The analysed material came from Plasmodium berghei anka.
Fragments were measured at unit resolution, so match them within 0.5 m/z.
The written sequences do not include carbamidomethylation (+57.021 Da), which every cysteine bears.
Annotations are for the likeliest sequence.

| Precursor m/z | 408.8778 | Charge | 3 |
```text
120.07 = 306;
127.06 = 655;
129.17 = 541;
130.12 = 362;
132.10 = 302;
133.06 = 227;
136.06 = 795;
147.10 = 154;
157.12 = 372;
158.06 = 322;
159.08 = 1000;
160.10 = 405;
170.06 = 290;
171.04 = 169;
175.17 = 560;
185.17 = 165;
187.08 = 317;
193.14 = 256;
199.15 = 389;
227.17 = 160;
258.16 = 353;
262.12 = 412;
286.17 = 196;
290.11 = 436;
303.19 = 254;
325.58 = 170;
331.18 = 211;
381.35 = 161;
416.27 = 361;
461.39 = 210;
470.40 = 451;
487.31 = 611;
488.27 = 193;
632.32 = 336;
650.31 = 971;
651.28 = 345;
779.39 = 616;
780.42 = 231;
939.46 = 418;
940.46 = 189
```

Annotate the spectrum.
y1 +R	175.17
y2 +K	303.19
y3 +L	416.27
y4 +A	487.31
y5 +Y	650.31
y5++	325.58
y6 +E	779.39
y7 +C	939.46
y7++	470.40
b2 +VW	286.17
y1-H2O	157.12
y6-H2O++	381.35
y7-H2O++	461.39
a2	258.16
imm. Y	136.06
imm. W	159.08
y4 iso1	488.27
y5 iso1	651.28
y6 iso1	780.42
y7 iso1	940.46

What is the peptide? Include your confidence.
- VWCEYALKR 0.99

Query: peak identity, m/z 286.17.
The annotation at m/z 286.17 is b2, which stands for the first 2 residues (VW), charge 1+.

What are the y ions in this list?
y1, y2, y3, y4, y5, y6 and y7.